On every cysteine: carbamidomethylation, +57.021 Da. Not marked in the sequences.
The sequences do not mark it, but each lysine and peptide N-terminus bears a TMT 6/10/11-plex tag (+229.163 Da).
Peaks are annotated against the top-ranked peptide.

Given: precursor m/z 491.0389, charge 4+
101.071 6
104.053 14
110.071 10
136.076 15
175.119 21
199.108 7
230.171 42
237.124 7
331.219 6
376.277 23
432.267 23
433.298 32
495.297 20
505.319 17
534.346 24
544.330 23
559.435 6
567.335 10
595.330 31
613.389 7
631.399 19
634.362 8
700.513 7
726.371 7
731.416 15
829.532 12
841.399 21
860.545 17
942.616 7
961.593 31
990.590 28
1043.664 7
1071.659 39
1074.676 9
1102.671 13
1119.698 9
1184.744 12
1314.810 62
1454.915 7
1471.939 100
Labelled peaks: {"101.071": "immonium Q", "230.171": "tag ion", "376.277": "y1", "495.297": "b4^2", "505.319": "y2", "559.435": "a1", "634.362": "y3", "700.513": "b2", "731.416": "y4", "860.545": "b3", "1074.676": "a5", "1102.671": "b5"}
Match: KLCELQPEEK (very high)
Elemental formula: C78[13C]12H152N17[15N]3O25S
Theoretical neutral mass: 1960.1272 Da
Mass error: -0.4 ppm
Matched intensity: 24%
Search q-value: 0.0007
Source protein: DNA polymerase delta subunit 2 (POLD2, P49005)
Position in protein: 81-90
Protein's organism: Homo sapiens
Neutral mass: 1960.126 Da

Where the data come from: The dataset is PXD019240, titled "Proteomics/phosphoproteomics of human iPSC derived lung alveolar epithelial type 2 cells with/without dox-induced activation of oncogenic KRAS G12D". Organism of origin: Homo sapiens. The sample: strain: iPSC line with NKX2-1 GFP and SFTPC tdTomato reporters; material: iPSC-derived alveolar epithelial type 2 cells; genotype: doxycycline-inducible KRAS G12D in AAVS1; extract: whole proteome; tmt mix: doxycycline vs vehicle. The digestion used trypsin. Instrument = Q Exactive HF-X. These are deconvoluted peaks, so an ion of higher charge, the precursor included, can appear at its 1+ m/z.